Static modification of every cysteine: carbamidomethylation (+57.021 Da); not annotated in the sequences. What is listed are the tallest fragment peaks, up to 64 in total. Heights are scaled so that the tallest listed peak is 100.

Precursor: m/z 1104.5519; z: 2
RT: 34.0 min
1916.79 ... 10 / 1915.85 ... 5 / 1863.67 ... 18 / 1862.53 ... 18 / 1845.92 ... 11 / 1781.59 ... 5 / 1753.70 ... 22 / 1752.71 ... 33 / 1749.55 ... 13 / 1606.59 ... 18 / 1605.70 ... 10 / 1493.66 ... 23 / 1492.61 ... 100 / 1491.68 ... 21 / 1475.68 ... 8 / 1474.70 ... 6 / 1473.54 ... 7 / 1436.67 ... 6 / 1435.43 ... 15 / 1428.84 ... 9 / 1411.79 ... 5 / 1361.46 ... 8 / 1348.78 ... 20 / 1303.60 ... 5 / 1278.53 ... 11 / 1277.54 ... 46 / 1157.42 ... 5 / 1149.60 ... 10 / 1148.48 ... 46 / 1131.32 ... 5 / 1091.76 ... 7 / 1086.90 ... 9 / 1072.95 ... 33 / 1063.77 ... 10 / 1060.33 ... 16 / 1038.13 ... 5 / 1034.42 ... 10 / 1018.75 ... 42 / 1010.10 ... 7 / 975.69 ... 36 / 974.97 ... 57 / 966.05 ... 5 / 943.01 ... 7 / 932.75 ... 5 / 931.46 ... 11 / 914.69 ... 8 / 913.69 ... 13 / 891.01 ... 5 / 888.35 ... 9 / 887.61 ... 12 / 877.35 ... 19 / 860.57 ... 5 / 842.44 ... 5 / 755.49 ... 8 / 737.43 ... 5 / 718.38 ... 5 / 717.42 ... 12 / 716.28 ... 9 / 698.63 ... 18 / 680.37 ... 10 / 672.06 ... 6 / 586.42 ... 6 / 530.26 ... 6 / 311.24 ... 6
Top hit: TASPVFIGSAEGGM(ox)GIEELAQK
How sure: secure, 99%
Runners-up: none close
Chemical formula: C95H154N24O34S
Theoretical neutral mass: 2207.0780 Da
Precursor error: +5.1 ppm
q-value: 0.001
Source protein: Succinate--CoA ligase [ADP-forming] subunit beta, mitochondrial (Tb10.6k15.3250, Q38AM2)
Protein positions: 234-255
Taxon: Trypanosoma brucei
Interpreted peaks: 1492.61 [y15], 974.97 [y19++], 1277.54 [y12], 1148.48 [y11], 1018.75 [y20++], 1752.71 [y17], 1493.66 [y15 13C], 1753.70 [y17 13C], 1491.68 [b16], 1348.78 [y13], 877.35 [y17++], 1060.33 [b11], 1435.43 [y14], 1749.55 [b18], 887.61 [y8], 717.42 [y6], 1278.53 [y12 13C], 931.46 [b10], 1605.70 [y16], 1034.42 [y9], 1149.60 [y11 13C], 716.28 [b7], 755.49 [b8-H2O], 1475.68 [y15-NH3], 1361.46 [b15-NH3], 1473.54 [b16-H2O], 1303.60 [b14-H2O], 1915.85 [b20-H2O], 966.05 [y19-H2O++], 1131.32 [y11-NH3], 842.44 [b9-H2O], 860.57 [b9], 1157.42 [b13-NH3]

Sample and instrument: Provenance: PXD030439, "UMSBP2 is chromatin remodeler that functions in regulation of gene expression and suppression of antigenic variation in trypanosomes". The material is from Trypanosoma brucei. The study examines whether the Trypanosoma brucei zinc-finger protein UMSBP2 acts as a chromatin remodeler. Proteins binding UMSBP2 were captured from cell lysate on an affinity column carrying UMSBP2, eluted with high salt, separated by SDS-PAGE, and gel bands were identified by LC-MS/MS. Sample conditions: material: cell lysate; treatment: affinity pull-down with TbUMSBP2 bait; extract: high-salt eluate, SDS-PAGE gel band, tryptic digest. Digestion was done with trypsin. MS/MS on LTQ Orbitrap, fragmentation by CID. The fragment scans are low resolution (about ±0.5 m/z).